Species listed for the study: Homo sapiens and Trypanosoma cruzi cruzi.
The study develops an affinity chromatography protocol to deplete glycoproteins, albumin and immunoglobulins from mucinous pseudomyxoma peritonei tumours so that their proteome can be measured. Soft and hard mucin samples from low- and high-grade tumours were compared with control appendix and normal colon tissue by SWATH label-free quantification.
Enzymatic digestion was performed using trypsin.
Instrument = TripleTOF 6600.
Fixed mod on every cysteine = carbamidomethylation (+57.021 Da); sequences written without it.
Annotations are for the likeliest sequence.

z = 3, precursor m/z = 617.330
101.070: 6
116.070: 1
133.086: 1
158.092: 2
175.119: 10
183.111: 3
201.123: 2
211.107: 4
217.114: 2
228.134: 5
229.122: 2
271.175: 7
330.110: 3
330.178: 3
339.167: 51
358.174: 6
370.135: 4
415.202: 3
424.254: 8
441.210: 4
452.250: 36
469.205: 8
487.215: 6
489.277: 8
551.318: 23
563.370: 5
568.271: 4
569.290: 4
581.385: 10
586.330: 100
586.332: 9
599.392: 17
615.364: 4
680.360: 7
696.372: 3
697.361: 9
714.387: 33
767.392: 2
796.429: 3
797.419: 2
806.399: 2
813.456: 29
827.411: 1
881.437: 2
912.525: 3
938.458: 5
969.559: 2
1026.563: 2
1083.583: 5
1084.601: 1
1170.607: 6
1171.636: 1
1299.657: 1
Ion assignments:
158.092  y1-NH3
175.119  y1
217.114  y4++
358.174  internal VGNS
415.202  y4-H2O
441.210  y8++
586.330  b11++
813.456  b8
969.559  b9
1084.601  b10
1171.636  b11
Rank 1: GSILTEVLRDSFVGNSR
Reliability: 0.40
Other candidates: none of these (0.60)